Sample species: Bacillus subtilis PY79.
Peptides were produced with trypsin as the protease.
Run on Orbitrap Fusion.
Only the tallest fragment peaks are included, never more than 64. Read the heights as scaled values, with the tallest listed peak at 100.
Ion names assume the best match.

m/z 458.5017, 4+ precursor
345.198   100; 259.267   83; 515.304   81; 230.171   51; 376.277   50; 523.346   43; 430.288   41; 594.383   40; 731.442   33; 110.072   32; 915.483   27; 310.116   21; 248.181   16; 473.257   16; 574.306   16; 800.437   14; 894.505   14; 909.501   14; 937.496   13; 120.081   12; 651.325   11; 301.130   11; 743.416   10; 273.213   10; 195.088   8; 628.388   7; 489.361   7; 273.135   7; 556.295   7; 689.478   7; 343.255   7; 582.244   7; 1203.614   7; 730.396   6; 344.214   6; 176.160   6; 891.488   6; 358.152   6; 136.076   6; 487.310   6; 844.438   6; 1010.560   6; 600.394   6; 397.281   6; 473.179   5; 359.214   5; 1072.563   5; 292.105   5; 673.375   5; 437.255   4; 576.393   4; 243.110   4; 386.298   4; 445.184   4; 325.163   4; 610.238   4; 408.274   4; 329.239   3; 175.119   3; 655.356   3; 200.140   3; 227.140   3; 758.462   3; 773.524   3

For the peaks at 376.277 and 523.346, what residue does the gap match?
Here the gap is 147.069, a match for phenylalanine (F) with its residue mass of 147.068.

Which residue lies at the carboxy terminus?
K = lysine.

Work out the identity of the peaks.
376.277: y1+
523.346: y2+
594.383: y3+
731.442: y4+
894.505: y5+
1203.614: y8+
345.198: b1+
515.304: b3+
628.388: b4+
743.416: b5+
800.437: b6+
937.496: b7+
430.288: a2+
487.310: a3+
600.394: a4+
909.501: a7+
195.088: int. GH
273.135: int. HY-CO
301.130: int. HY
310.116: int. DGH
358.152: int. GHY
473.179: int. DGHY
110.072: H immonium
120.081: F immonium
136.076: Y immonium
230.171: cleaved tag

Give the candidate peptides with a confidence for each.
{"[TMT6plex]-DLGLDGHYHAFK[TMT6plex]": "99%"}

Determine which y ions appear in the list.
y1, y2, y3, y4, y5 and y8.

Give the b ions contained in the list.
b1, b3, b4, b5, b6 and b7.

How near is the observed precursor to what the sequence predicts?
The calculated m/z is 458.5030, so the error is -2.9 ppm.

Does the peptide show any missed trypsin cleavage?
No site was missed.